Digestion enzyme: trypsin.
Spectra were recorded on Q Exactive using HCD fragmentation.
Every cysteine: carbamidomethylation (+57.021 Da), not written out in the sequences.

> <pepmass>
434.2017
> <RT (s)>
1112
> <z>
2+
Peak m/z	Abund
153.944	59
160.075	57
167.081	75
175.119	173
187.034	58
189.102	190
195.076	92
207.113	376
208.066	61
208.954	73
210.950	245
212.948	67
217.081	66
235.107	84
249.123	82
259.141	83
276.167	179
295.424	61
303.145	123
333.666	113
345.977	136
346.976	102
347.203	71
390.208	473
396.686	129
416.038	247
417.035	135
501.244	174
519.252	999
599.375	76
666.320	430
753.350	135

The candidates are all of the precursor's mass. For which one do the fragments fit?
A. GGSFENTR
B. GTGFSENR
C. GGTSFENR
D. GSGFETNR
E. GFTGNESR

A (GGSFENTR). Matched b and y ions per candidate: 7 for A, 1 for B, 2 for C, 5 for D and 1 for E.

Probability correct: 0.99
Matched peaks:
m/z 175.119: y1
m/z 276.167: y2
m/z 390.208: y3
m/z 519.252: y4
m/z 666.320: y5
m/z 333.666: y5++
m/z 753.350: y6
m/z 259.141: y2-NH3
m/z 501.244: y4-H2O
m/z 396.686: y7-H2O++
m/z 207.113: int SF-CO
m/z 235.107: int SF